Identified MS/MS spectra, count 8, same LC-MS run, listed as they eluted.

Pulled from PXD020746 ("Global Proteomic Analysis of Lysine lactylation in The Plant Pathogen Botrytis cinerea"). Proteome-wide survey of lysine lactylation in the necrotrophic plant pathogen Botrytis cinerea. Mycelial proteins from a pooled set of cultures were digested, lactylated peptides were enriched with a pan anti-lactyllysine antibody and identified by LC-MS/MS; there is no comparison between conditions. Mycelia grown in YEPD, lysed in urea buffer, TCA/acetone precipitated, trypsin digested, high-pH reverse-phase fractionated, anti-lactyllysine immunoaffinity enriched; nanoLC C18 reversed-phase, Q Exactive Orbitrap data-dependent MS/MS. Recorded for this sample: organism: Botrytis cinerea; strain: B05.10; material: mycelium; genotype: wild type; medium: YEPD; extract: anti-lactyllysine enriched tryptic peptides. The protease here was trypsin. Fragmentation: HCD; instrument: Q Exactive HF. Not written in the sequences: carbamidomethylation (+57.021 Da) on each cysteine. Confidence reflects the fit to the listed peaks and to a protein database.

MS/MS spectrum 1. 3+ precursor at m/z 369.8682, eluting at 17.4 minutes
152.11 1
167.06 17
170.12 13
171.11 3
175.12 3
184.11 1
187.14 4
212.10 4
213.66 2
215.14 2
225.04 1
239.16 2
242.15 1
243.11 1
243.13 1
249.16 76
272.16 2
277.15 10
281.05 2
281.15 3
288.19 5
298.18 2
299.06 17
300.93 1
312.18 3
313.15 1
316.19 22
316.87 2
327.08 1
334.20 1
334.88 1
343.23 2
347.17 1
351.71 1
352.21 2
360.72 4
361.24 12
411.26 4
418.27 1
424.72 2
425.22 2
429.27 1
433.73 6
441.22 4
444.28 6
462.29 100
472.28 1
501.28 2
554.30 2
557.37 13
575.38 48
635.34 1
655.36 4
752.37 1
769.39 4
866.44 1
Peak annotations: 175.12: y1 +R, 312.18: y2 +H, 441.22: y3 +E, 655.36: y5 +TL, 769.39: y6 +N, 866.44: y7 +P, 433.73: y7^2, 171.11: b2 +IG, 242.15: b3 +A, 752.37: y6-17, 424.72: y7-18^2, 425.22: y7-17^2
Putative IDs:
#1 IGAPNTLEHR (high)
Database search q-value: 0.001; Neutral mass: 1106.583 Da

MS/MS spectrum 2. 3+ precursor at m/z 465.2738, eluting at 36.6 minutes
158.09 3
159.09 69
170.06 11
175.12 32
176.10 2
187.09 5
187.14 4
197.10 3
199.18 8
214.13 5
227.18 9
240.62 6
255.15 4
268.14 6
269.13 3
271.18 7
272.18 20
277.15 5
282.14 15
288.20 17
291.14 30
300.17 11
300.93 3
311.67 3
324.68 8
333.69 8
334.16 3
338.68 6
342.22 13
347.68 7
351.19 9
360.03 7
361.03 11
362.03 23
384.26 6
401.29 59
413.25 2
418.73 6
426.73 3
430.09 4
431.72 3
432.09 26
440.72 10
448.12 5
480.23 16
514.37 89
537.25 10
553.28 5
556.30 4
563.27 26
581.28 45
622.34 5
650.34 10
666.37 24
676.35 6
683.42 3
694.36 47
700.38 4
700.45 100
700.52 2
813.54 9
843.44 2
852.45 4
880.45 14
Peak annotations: 175.12: y1 +R, 288.20: y2 +L, 401.29: y3 +I, 514.37: y4 +I, 700.45: y5 +W, 813.54: y6 +I, 214.13: b2 +GR, 351.19: b3 +H, 176.10: b3^2, 480.23: b4 +E, 240.62: b4^2, 581.28: b5 +T, 291.14: b5^2, 694.36: b6 +I, 347.68: b6^2, 880.45: b7 +W, 440.72: b7^2, 158.09: y1-17, 271.18: y2-17, 384.26: y3-17, 683.42: y5-17, 342.22: y5-17^2, 197.10: b2-17, 334.16: b3-17, 563.27: b5-18, 282.14: b5-18^2, 676.35: b6-18, 338.68: b6-18^2, 431.72: b7-18^2, 553.28: a5, 666.37: a6, 852.45: a7, 199.18: internal II-28, 227.18: internal II, 272.18: internal IW-28, 300.17: internal IW, 413.25: internal IWI, 159.09: Imm-W
Putative IDs:
#1 GRHETIWIILR (very high)
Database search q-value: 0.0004; Neutral mass: 1392.800 Da

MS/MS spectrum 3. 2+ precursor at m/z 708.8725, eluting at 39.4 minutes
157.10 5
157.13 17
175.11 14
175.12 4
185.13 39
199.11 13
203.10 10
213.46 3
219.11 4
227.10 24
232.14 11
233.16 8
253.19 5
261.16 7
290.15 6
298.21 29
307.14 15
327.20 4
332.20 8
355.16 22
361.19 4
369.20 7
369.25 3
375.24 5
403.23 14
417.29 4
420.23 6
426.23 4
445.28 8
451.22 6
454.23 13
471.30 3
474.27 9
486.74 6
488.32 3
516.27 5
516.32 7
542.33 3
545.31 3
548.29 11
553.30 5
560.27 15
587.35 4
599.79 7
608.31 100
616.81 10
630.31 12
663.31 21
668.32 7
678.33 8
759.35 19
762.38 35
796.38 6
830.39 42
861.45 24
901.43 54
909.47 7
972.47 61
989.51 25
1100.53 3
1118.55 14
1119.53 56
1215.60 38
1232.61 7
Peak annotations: 175.12: y1 +R, 232.14: y2 +G, 369.20: y3 +H, 516.27: y4 +F, 630.31: y5 +N, 759.35: y6 +E, 830.39: y7 +A, 901.43: y8 +A, 451.22: y8^2, 972.47: y9 +A, 486.74: y9^2, 1119.53: y10 +F, 560.27: y10^2, 1232.61: y11 +I, 616.81: y11^2, 185.13: b2 +AL, 298.21: b3 +I, 445.28: b4 +F, 516.32: b5 +A, 587.35: b6 +A, 157.13: a2, 417.29: a4, 488.32: a5, 219.11: internal FA, 233.16: internal IF-28, 261.16: internal IF, 290.15: internal FAA, 332.20: internal IFA, 361.19: internal FAAA, 403.23: internal IFAA
Putative IDs:
#1 ALIFAAAENFHGR (very high)
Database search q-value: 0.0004; Neutral mass: 1415.730 Da
Likely co-fragmented peptide: TTPEQVVDQICK, 2+, precursor 709.35. Ions: 203.10: b2, 307.14: y2, 420.23: y3, 548.29: y4, 663.31: y5, 762.38: y6, 861.45: y7, 989.51: y8, 1118.55: y9, 1215.60: y10

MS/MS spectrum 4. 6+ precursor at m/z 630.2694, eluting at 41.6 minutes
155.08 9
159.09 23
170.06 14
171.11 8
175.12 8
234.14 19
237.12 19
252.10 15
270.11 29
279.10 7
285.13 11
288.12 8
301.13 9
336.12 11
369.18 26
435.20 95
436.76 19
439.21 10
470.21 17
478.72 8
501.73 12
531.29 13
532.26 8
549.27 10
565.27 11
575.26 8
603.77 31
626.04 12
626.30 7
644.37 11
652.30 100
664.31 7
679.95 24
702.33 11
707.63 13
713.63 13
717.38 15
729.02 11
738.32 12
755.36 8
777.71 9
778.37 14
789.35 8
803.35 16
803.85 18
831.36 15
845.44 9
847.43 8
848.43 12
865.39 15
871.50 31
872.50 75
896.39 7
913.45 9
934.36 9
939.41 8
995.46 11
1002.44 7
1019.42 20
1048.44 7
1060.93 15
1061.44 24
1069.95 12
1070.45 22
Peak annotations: 234.14: y2 +SK, 565.27: y5 +EAM, 702.33: y6 +H, 865.39: y7 +Y, 1002.44: y8 +H, 501.73: y8^2, 575.26: y9^2 +F, 603.77: y10^2 +G, 652.30: y11^2 +P, 435.20: y11^3, 738.32: y13^2 +GD, 171.11: b2 +AV, 755.36: b6, 478.72: b8^2 +SN, 803.35: b13^2, 896.39: b14^2 +W, 1019.42: b16^2 +MD, 679.95: b16^3, 1069.95: b17^2 +T, 713.63: b17^3, 369.18: b6-18^2, 939.41: b8-17, 470.21: b8-17^2, 1060.93: b17-18^2, 1061.44: b17-17^2, 155.08: internal PG, 270.11: internal GDP, 279.10: internal YD, 285.13: internal FH, 301.13: internal HY, 336.12: internal YGD, 439.21: internal PGFH, 159.09: Imm-W, 803.85: b13^2 isotope, 1070.45: b17^2 isotope
Putative IDs:
#1 AVFHYHSNYDSFHWMDTYGDPGFHYHEAMSK (very high)
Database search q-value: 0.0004; Neutral mass: 3775.573 Da

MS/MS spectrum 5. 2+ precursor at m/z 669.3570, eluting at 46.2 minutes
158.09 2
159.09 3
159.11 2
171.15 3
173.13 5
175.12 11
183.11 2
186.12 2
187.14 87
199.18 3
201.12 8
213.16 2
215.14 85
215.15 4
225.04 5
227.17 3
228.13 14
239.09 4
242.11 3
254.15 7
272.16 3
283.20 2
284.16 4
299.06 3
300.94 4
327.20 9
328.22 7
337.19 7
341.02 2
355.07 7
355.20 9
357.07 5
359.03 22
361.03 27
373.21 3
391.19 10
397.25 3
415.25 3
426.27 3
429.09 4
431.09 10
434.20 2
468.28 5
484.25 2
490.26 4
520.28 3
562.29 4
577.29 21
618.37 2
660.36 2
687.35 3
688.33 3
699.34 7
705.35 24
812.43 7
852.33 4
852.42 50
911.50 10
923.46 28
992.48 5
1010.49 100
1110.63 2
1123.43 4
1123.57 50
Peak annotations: 175.12: y1 +R, 391.19: y3 +SE, 490.26: y4 +V, 577.29: y5 +S, 705.35: y6 +Q, 852.42: y7 +F, 923.46: y8 +A, 1010.49: y9 +S, 1123.57: y10 +I, 562.29: y10^2, 215.14: b2 +TL, 328.22: b3 +I, 415.25: b4 +S, 158.09: y1-17, 687.35: y6-18, 688.33: y6-17, 992.48: y9-18, 397.25: b4-18, 468.28: b5-18, 187.14: a2, 660.36: precursor-18^2, 173.13: internal IS-28, 183.11: internal IS-18, 199.18: internal LI-28, 201.12: internal IS, 227.17: internal LI, 254.15: internal ISA-18, 272.16: internal ISA, 434.20: internal SAFQ
Putative IDs:
#1 TLISAFQSVSER (very high)
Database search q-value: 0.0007; Neutral mass: 1336.699 Da

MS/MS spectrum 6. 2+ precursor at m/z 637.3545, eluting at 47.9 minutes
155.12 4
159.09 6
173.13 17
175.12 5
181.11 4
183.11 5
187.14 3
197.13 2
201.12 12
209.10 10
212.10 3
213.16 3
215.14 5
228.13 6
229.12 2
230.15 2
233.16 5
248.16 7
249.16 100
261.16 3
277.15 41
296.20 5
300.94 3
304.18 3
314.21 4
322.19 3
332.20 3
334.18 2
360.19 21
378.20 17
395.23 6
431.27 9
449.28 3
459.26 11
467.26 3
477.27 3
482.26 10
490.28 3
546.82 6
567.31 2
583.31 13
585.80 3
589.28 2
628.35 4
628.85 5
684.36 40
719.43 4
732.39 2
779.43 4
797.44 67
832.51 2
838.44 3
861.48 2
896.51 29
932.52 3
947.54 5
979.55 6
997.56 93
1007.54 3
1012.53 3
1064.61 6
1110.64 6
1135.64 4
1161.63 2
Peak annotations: 248.16: y2 +TK, 395.23: y3 +F, 482.26: y4 +S, 583.31: y5 +T, 684.36: y6 +T, 797.44: y7 +L, 896.51: y8 +V, 997.56: y9 +T, 1110.64: y10 +L, 277.15: b2 +YL, 378.20: b3 +T, 477.27: b4 +V, 230.15: y2-18, 779.43: y7-18, 979.55: y9-18, 490.28: y9-18^2, 546.82: y10-18^2, 360.19: b3-18, 459.26: b4-18, 861.48: b8-18, 249.16: a2, 449.28: a4, 628.35: precursor-18^2, 173.13: internal TV-28, 183.11: internal TV-18, 187.14: internal LT-28, 197.13: internal LT-18, 201.12: internal TV, 213.16: internal VL, 215.14: internal LT, 296.20: internal LTV-18, 314.21: internal LTV, 628.85: precursor-18^2 isotope
Putative IDs:
#1 YLTVLTTSFTK (very high)
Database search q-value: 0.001; Neutral mass: 1272.694 Da

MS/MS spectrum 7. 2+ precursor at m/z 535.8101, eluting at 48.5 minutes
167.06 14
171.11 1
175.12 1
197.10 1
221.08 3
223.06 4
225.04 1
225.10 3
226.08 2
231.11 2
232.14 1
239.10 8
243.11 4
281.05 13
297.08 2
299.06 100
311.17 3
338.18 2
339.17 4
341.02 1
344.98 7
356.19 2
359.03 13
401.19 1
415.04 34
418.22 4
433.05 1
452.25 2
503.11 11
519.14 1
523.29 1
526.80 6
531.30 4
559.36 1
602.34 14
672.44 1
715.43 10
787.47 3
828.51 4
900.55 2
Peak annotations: 175.12: y1 +R, 232.14: y2 +G, 418.22: y3 +W, 531.30: y4 +I, 602.34: y5 +A, 715.43: y6 +I, 828.51: y7 +I, 243.11: b2 +QN, 356.19: b3 +I, 401.19: y3-17, 225.10: b2-18, 226.08: b2-17, 338.18: b3-18, 339.17: b3-17, 452.25: b4-17, 523.29: b5-17, 526.80: precursor-18^2
Putative IDs:
#1 QNIIAIWGR (very high)
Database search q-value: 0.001; Neutral mass: 1069.606 Da

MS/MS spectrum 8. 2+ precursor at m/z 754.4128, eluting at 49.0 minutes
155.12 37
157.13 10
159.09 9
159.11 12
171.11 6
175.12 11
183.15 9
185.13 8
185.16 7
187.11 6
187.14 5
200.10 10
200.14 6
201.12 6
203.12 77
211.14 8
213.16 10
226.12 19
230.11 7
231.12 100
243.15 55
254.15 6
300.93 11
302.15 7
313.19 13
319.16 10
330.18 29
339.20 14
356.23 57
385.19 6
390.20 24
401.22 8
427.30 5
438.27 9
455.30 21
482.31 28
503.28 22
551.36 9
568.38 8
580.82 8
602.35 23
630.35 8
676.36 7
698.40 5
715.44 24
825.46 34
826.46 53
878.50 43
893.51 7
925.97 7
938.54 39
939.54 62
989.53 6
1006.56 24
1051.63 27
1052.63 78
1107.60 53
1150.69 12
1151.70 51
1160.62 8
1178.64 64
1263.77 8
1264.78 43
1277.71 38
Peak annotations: 319.16: y3 +GDK, 390.20: y4 +A, 503.28: y5 +I, 602.35: y6 +V, 715.44: y7 +I, 878.50: y8 +Y, 1006.56: y9 +Q, 1107.60: y10 +T, 1178.64: y11 +A, 1277.71: y12 +V, 231.12: b2 +VM, 330.18: b3 +V, 401.22: b4 +A, 698.40: y7-17, 989.53: y9-17, 1160.62: y11-18, 580.82: y11-18^2, 630.35: y12-18^2, 203.12: a2, 157.13: internal IA-28, 171.11: internal VA, 185.13: internal IA, 185.16: internal IV-28, 213.16: internal IV, 230.11: internal TQ, 302.15: internal MVA
Putative IDs:
#1 VMVATQYIVIAGDK (very high)
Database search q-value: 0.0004; Neutral mass: 1506.811 Da